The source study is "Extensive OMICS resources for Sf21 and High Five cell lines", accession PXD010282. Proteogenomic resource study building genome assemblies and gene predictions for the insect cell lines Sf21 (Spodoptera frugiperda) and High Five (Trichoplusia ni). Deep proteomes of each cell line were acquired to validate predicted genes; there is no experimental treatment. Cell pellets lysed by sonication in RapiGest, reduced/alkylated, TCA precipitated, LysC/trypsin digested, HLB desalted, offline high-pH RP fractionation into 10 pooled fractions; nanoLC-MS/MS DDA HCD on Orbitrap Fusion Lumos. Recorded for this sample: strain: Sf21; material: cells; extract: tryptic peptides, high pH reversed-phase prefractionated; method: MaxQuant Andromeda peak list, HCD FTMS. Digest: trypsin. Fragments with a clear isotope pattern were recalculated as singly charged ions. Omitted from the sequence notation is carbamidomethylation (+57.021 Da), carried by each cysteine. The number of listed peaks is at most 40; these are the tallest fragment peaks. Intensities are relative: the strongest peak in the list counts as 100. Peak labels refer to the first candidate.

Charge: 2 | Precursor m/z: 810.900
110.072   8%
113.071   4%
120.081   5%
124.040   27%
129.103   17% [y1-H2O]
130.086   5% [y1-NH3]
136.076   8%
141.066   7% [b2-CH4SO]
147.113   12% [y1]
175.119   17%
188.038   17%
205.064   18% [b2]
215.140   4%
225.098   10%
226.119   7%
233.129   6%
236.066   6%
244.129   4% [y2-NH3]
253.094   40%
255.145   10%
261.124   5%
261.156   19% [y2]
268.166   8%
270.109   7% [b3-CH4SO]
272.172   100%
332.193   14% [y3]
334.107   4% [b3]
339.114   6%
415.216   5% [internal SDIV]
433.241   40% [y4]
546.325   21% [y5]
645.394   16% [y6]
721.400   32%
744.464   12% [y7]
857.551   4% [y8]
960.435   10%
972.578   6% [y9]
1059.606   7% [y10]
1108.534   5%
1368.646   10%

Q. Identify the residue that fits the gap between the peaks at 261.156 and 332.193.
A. With a residue mass of 71.037, alanine (A) matches the gap of 71.037.

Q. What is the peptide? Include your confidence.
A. {"GM[Oxidation]ENNSDIVVITANK": "99%"}

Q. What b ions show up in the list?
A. b2 and b3.

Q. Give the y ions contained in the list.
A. y1, y2, y3, y4, y5, y6, y7, y8, y9 and y10.

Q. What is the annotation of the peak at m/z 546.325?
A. m/z 546.325 corresponds to y5, i.e. the last 5 residues (ITANK), charge 1+.

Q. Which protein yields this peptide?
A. Midasin (LOC118265815, A0A9R0DP61, Spodoptera frugiperda), residues 1466 to 1480; number of other genes with the same peptide: 1.